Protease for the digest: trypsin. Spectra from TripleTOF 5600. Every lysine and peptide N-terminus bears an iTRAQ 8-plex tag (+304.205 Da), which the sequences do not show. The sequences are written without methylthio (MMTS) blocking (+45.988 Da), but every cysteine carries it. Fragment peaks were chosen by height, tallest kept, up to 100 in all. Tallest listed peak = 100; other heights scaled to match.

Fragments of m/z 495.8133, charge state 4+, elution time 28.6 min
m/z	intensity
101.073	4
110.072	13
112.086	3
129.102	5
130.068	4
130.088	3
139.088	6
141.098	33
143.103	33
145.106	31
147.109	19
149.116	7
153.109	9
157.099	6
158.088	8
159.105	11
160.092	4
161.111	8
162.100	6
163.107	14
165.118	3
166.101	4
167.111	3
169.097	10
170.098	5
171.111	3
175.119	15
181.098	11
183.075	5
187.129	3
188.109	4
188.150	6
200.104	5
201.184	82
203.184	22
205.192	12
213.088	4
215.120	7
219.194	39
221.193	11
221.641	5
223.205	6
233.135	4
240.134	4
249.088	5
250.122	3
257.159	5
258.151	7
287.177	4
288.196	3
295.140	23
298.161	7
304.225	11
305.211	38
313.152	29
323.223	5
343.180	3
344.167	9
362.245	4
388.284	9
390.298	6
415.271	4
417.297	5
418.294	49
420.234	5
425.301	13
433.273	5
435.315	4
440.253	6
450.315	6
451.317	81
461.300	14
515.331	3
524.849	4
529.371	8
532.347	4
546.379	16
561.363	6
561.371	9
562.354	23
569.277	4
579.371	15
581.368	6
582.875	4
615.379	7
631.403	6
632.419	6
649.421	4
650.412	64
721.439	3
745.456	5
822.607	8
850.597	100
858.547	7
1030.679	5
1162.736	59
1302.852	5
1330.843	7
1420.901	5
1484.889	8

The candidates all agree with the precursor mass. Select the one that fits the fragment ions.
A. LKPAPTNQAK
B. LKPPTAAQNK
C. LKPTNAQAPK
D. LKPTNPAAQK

Answer: D (LKPTNPAAQK). Ion matches (b and y): 5 for A, 3 for B, 5 for C and 9 for D.

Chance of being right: 0.99
Assigned peaks:
y1 +K	451.32
y2 +Q	579.37
y3 +A	650.41
y4 +A	721.44
b1 +L	418.29
b2 +K	850.60
b4++ +PT	524.85
b5 +N	1162.74
b7 +PA	1330.84
y2-H2O	561.36
y2-NH3	562.35
b4-H2O	1030.68
a1	390.30
a2	822.61
int(PAA)	240.13
int(PTN-H2O)	295.14
int(PTN)	313.15
int(KPT)	631.40
cleaved tag	305.21